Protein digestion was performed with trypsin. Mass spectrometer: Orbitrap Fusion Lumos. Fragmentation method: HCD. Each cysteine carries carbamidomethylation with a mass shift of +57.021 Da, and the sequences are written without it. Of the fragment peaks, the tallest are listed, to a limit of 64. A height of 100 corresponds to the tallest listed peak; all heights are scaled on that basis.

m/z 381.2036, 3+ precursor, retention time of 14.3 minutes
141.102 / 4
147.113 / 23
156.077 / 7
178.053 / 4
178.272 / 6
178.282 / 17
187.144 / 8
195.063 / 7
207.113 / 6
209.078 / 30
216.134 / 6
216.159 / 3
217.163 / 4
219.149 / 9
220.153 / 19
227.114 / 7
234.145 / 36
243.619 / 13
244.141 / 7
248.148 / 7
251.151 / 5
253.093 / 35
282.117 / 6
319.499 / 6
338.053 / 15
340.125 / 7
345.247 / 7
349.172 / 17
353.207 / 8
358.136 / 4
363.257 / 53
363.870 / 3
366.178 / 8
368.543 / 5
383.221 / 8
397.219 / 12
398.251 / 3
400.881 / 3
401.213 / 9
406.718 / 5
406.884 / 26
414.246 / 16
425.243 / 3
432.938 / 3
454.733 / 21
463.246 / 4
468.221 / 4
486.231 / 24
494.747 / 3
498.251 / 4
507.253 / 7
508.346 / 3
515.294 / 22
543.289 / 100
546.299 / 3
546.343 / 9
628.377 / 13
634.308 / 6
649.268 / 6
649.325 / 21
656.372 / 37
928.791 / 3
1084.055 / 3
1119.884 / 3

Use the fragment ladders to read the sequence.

Given a precursor m/z of 381.2036 and a charge of 3+, the neutral mass equals 1140.589 Da.

The y ions, taken from the C-terminus, build up from water plus a proton (19.018):
y1 147.113: +128.095 = K
y2 234.145: +87.032 = S
y3 349.172: +115.027 = D
y4 486.231: +137.059 = H
Gap from the last y ion to MH+: 655.37 = an unresolved gap

Stepping through the b ions from the N-terminus, beginning from a proton (1.007):
b2 244.141: +243.134 = maybe D + K, or R + S; order not shown
b4 414.246: +170.105 = maybe A + V, or G + L/I; order not shown
b5 543.289: +129.043 = E
b6 656.372: +113.083 = L/I

Result: (243.134 Da)(170.105 Da)ELHDSK, incomplete where a mass is shown. Read L as L or I.

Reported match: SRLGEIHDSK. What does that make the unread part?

SR weighs 243.133, for the gap of 243.134.
LG weighs 170.106, for the gap of 170.105.
Whole peptide: calculated 1140.589 Da, measured 1140.589.

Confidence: confident, 99%
Interpreted peaks:
  147.113 y1 +K
  234.145 y2 +S
  349.172 y3 +D
  486.231 y4 +H
  243.619 y4^2+
  244.141 b2 +SR
  414.246 b4 +LG
  543.289 b5 +E
  656.372 b6 +I
  397.219 b7^2+ +H
  454.733 b8^2+ +D
  498.251 b9^2+ +S
  216.134 y2-H2O
  468.221 y4-H2O
  227.114 b2-NH3
  515.294 a5
  628.377 a6
  251.151 int IH
  253.093 int HD
  340.125 int HDS
  366.178 int IHD